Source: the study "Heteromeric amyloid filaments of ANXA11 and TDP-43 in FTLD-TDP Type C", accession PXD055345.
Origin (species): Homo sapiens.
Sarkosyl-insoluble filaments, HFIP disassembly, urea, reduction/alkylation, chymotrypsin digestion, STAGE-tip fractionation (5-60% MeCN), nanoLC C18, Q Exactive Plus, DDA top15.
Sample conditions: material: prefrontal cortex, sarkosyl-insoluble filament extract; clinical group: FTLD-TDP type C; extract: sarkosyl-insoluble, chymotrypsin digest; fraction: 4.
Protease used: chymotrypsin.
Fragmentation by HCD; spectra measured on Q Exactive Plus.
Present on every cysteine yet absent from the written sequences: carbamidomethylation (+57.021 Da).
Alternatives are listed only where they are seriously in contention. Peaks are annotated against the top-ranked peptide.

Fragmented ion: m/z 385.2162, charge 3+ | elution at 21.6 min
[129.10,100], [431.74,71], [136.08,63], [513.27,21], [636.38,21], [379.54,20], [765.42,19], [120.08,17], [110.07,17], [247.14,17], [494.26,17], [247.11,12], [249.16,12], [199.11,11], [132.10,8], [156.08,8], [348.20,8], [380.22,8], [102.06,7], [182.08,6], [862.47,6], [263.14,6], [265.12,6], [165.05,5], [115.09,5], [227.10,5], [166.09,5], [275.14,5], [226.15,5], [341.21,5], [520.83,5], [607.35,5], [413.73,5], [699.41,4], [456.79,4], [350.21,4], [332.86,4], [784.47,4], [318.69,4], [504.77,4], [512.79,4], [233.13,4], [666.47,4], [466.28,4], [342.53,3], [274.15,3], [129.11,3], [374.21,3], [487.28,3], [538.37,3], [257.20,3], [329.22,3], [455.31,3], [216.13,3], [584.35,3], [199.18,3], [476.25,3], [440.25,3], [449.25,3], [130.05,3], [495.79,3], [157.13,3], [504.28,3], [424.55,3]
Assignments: 182.08 (y1), 466.28 (y3), 636.38 (y5), 318.69 (y5 2+), 765.42 (y6), 862.47 (y7), 431.74 (y7 2+), 513.27 (y8 2+), 449.25 (y3-NH3), 374.21 (y6-H2O 2+), 504.77 (y8-NH3 2+), 274.15 (b2-H2O), 275.14 (b2-NH3), 413.73 (b7-H2O 2+), 379.54 (parent-NH3 3+), 199.11 (int PE-CO), 227.10 (int PE), 455.31 (int GIRK), 102.06 (E immonium), 129.11 (R immonium), 136.08 (Y immonium)
Rank 1: KYPEGIRKY
Confidence in the match: firm, 99%
Could also be: -
Error: -2.1 ppm
Share of listed intensity explained: 45%
Backbone bonds with an ion: 6 of 8
Taxon: Homo sapiens
Neutral mass: 1152.627 Da
Order not shown by the fragments: G5-I6, R7-K8